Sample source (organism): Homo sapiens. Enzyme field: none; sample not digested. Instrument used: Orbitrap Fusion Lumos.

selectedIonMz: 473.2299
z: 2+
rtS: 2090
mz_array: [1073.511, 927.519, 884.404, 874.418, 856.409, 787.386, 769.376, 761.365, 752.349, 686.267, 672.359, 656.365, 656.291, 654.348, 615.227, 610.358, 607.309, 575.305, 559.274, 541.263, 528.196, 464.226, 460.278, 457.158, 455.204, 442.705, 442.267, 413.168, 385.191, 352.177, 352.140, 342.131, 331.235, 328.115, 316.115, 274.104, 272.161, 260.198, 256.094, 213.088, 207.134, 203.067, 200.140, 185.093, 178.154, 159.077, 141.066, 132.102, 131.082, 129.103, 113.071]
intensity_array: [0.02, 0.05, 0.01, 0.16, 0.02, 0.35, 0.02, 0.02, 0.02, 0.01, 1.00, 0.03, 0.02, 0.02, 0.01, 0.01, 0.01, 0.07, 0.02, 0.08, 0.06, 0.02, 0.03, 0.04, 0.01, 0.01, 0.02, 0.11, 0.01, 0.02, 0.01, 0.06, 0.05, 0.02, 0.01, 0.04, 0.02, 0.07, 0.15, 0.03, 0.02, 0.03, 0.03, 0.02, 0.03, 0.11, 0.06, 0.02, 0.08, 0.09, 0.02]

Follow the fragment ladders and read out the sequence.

At charge 2+, a precursor m/z of 473.2299 gives a neutral mass of 944.445 Da.

y ladder from the C-terminus, baseline water + proton = 19.018:
y1 132.102: +113.084 = L/I
y2 260.198: +128.096 = K
y3 331.235: +71.037 = A
y4 460.278: +129.043 = E
y5 575.305: +115.027 = D
y6 672.359: +97.054 = P
y7 787.386: +115.027 = D
y8 874.418: +87.032 = S
Between the last y ion and the whole peptide (MH+): 71.03 = A

The b-ion series, read from the N-terminus, with a start of 1.007 (one proton):
b2 159.077: +158.070 = a mass that would fit A + S, or G + T
b3 274.104: +115.027 = D
b? 615.227: +341.123 = a gap of unknown composition
b? 686.267: +71.040 = A
From the last b ion up to MH+ less water: 241.17 = a mass that would fit K + L/I

The peptide ASDPDEAKL is the match, with a theoretical mass of 944.445 Da. The ladders do not distinguish L from I.

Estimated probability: 99%
Peak annotations: 131.08: a_2; 132.10: y_1; 141.07: b_2-H2O; 159.08: b_2; 185.09: int DP-CO; 200.14: int AK; 203.07: int SD; 213.09: int DP; 256.09: b_3-H2O; 260.20: y_2; 274.10: b_3; 316.12: int DEA; 328.12: int DPD; 331.24: y_3; 342.13: int PDE; 385.19: y_7-H2O++; 413.17: int PDEA; 442.27: y_4-H2O; 457.16: int DPDE; 460.28: y_4; 464.23: p-H2O++; 541.26: int PDEAK; 575.31: y_5; 615.23: b_6; 654.35: y_6-H2O; 672.36: y_6; 686.27: b_7; 769.38: y_7-H2O; 787.39: y_7; 856.41: y_8-H2O; 874.42: y_8